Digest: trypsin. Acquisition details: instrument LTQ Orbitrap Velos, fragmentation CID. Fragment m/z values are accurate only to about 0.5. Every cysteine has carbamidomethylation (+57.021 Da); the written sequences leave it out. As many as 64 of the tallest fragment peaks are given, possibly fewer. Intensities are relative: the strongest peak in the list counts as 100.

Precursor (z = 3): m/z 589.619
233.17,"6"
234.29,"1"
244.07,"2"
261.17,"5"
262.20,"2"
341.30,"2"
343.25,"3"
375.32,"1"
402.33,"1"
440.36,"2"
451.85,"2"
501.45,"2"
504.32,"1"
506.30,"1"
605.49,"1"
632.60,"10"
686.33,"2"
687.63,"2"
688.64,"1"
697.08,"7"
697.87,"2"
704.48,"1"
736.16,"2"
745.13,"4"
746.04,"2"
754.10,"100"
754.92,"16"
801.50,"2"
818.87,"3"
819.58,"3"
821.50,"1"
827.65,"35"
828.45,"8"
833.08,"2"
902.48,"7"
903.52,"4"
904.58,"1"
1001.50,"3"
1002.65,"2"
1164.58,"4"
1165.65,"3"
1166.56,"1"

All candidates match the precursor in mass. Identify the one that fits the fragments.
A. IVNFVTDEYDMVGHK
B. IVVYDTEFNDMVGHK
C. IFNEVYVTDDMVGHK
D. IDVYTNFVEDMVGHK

C
Tally of matched b and y ions: 5 for A, 5 for B, 17 for C and 5 for D.

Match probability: 0.99
Peak annotations:
233.17,a2+
261.17,b2+
451.85,y8++
504.32,b4+
632.60,y11++
686.33,y6+
697.08,y12++
754.10,y13++
801.50,y7+
827.65,y14++
902.48,y8+
903.52,y8+ M+1
1001.50,y9+
1002.65,y9+ M+1
1164.58,y10+
1165.65,y10+ M+1